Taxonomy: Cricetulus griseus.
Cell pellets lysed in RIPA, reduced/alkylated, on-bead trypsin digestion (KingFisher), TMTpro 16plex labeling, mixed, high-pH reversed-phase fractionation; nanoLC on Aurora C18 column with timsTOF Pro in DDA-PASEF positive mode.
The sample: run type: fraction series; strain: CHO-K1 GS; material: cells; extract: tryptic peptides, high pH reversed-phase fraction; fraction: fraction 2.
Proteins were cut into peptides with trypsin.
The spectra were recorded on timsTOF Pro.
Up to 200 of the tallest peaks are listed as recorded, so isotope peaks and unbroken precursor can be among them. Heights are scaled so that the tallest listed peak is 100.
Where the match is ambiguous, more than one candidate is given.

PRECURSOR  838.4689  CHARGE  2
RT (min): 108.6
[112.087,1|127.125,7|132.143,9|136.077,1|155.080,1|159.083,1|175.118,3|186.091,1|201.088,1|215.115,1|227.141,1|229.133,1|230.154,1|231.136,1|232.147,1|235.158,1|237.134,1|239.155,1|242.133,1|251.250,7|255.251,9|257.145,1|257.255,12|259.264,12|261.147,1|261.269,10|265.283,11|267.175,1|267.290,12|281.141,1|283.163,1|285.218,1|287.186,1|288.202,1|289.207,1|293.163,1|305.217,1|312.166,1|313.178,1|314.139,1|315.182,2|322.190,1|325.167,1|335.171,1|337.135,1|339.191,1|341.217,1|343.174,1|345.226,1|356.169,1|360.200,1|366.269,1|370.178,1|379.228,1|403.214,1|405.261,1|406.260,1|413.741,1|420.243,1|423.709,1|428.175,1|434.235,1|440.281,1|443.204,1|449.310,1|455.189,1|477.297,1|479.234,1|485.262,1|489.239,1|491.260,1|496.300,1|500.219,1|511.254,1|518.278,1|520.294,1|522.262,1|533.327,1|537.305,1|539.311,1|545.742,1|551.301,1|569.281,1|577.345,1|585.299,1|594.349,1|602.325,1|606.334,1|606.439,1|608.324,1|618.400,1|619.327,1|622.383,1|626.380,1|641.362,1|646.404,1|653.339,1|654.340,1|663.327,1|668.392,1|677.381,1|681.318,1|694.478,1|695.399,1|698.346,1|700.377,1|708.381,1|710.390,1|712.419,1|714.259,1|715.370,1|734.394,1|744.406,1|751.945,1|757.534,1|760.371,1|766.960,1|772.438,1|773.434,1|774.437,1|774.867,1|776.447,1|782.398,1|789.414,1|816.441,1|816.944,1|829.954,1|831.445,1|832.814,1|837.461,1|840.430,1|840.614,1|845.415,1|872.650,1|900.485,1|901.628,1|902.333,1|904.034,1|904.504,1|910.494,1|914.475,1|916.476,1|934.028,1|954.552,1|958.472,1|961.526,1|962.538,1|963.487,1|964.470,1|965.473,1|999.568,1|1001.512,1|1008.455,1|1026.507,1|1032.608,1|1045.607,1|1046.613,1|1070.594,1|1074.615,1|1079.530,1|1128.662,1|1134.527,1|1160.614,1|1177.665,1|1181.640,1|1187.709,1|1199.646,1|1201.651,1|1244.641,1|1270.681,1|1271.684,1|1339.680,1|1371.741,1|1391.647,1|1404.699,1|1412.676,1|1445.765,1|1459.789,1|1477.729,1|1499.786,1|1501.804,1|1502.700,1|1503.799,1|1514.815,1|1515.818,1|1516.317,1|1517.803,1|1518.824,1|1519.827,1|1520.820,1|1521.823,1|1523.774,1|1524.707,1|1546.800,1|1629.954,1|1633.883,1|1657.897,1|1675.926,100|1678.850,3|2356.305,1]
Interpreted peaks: 175.118 y1 +R, 360.200 y3 +QG, 489.239 y4 +E, 602.325 y5 +L, 772.438 y7 +GL, 900.485 y8 +Q, 999.568 y9 +V, 1070.594 y10 +A, 1199.646 y11 +E, 1270.681 y12 +A, 406.260 b1 +[+304.2071]-T, 477.297 b2 +A, 606.334 b3 +E, 677.381 b4 +A, 776.447 b5 +V, 904.504 b6 +Q, 961.526 b7 +G, 1074.615 b8 +L, 1187.709 b9 +L, 1501.804 b12 +EQG, 215.115 y2-NH3, 343.174 y3-NH3, 585.299 y5-NH3, 1181.640 y11-H2O, 449.310 a2, 1046.613 a8, 829.954 precursor-NH3 2+, 1675.926 precursor, 112.087 imm R-NH3, 305.217 intact tag, 127.125 reporter, 132.143 reporter, 962.538 b7 isotope, 1271.684 y12 isotope
Peptide: [+304.2071]-TAEAVQGLLEQGR (toss-up, 60%); else none of these (toss-up, 40%)
Measured neutral mass: 1674.923 Da